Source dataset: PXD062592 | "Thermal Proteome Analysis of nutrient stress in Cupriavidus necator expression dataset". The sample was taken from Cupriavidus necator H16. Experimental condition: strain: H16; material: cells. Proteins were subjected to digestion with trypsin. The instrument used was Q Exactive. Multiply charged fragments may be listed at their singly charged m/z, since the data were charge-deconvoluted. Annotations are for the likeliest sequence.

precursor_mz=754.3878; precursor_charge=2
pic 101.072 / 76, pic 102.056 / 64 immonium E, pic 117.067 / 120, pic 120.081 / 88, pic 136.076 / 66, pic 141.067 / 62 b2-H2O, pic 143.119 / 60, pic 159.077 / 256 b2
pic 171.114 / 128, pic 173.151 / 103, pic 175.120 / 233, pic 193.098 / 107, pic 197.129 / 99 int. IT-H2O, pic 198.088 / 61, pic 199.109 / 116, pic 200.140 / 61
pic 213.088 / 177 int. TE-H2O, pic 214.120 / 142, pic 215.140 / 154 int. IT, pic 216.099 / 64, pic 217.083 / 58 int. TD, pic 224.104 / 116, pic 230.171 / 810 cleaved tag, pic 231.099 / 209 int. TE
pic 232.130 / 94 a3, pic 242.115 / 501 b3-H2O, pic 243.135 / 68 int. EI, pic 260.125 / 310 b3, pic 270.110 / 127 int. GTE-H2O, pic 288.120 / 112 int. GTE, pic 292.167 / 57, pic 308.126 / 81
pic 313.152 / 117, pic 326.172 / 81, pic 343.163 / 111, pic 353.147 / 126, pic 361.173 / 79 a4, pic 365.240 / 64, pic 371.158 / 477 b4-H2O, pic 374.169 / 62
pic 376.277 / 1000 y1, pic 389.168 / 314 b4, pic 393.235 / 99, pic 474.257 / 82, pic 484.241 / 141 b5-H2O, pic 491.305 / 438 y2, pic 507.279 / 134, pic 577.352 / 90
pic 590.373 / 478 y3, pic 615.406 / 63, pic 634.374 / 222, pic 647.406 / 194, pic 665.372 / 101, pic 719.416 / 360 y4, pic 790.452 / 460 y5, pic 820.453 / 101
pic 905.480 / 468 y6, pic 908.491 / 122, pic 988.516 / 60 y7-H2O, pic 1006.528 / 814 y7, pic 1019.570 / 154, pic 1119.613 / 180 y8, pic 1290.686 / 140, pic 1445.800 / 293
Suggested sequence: TGTEITDAEVDK[+229.1629] (confidence 0.99)
Mods: a TMT 6/10/11-plex tag on K12 | Precursor mass error: -0.4 ppm | Share of listed intensity explained: 67% | Bond coverage: 10 of 11 | Organism: Cupriavidus necator | Neutral mass: 1506.761 Da